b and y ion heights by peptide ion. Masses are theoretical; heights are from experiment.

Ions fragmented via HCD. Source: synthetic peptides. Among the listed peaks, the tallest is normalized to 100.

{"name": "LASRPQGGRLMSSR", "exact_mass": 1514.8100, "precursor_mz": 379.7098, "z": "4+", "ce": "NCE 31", "peakList": {"175.119": [5, "y1"], "185.128": [2, "b2"], "349.183": [2, "y3"], "363.526": [2, "y10+++"], "415.560": [1, "y11+++"], "432.229": [2, "y8++"], "444.570": [42, "y12+++"], "468.249": [100, "y13+++"], "480.223": [4, "y4"], "496.259": [3, "y9++"], "544.785": [19, "y10++"], "593.308": [4, "y5"]}}

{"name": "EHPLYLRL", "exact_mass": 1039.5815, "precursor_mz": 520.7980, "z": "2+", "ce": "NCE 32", "peakList": {"132.102": [2, "y1"], "267.109": [38, "b2"], "387.747": [6, "y6++"], "401.287": [2, "y3"], "455.251": [2, "b7++"], "456.277": [2, "y7++"], "564.350": [8, "y4"], "677.434": [6, "y5"], "774.487": [100, "y6"]}}

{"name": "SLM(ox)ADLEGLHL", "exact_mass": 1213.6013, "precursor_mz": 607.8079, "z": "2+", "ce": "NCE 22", "peakList": {"201.123": [20, "b2"], "269.161": [9, "y2"], "348.159": [20, "b3"], "382.245": [1, "y3"], "419.196": [9, "b4"], "439.266": [15, "y4"], "507.750": [100, "y9++"], "534.223": [8, "b5"], "542.261": [6, "b10++"], "564.292": [7, "y10++"], "568.309": [12, "y5"], "647.307": [6, "b6"], "681.393": [13, "y6"], "776.349": [5, "b7"], "796.420": [25, "y7"], "867.457": [58, "y8"], "946.455": [3, "b9"], "1014.492": [45, "y9"]}}

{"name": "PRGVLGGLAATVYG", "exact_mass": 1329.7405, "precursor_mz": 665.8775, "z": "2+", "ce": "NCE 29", "peakList": {"239.103": [100, "y2"], "338.171": [10, "y3"], "375.735": [15, "b8++"], "410.251": [5, "b4"], "411.253": [55, "b9++"], "446.772": [45, "b10++"], "497.296": [67, "b11++"], "523.335": [10, "b5"], "546.830": [12, "b12++"], "580.357": [2, "b6"], "628.362": [5, "b13++"], "637.378": [8, "b7"], "750.462": [25, "b8"], "821.499": [25, "b9"], "892.536": [27, "b10"], "993.584": [35, "b11"], "1092.652": [75, "b12"]}}

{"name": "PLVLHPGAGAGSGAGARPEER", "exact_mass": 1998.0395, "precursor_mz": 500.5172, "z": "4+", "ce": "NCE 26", "peakList": {"175.119": [3, "y1"], "211.144": [12, "b2"], "280.681": [3, "b5++"], "304.162": [7, "y2"], "310.213": [6, "b3"], "357.719": [6, "b7++"], "393.237": [5, "b8++"], "421.748": [3, "b9++"], "423.297": [5, "b4"], "457.266": [3, "b10++"], "471.741": [2, "y9++"], "480.571": [100, "y16+++"], "515.257": [2, "y10++"], "526.257": [11, "y17+++"], "530.257": [2, "y4"], "543.768": [13, "y11++"], "560.355": [22, "b5"], "563.952": [6, "y18+++"], "565.969": [4, "b19+++"], "579.286": [6, "y12++"], "596.975": [53, "y19+++"], "607.797": [21, "y13++"], "634.670": [43, "y20+++"], "643.316": [16, "y14++"], "671.827": [22, "y15++"], "720.353": [50, "y16++"], "788.882": [2, "y17++"]}}

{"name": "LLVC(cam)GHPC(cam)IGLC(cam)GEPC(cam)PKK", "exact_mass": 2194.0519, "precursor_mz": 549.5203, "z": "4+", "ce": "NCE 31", "peakList": {"147.113": [46, "y1"], "227.175": [54, "b2"], "315.176": [31, "y5++"], "372.261": [38, "y3"], "486.274": [15, "b4"], "488.223": [31, "y8++"], "554.276": [8, "b10++"], "573.276": [8, "y10++"], "623.946": [15, "y16+++"], "629.344": [100, "y5"], "656.969": [38, "y17+++"], "694.663": [8, "y18+++"], "758.359": [38, "y13++"], "815.408": [54, "y7"], "855.400": [15, "y15++"], "935.415": [23, "y16++"], "975.439": [38, "y8"], "1145.544": [8, "y10"]}}

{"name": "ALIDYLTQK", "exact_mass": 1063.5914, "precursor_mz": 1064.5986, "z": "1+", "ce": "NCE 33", "peakList": {"147.113": [13, "y1"], "185.128": [52, "b2"], "275.171": [28, "y2"], "298.213": [20, "b3"], "376.219": [100, "y3"], "413.239": [82, "b4"], "489.303": [47, "y4"], "576.303": [73, "b5"], "652.366": [42, "y5"], "689.387": [15, "b6"], "767.393": [24, "y6"], "790.435": [10, "b7"], "880.477": [10, "y7"], "918.493": [2, "b8"], "993.562": [2, "y8"]}}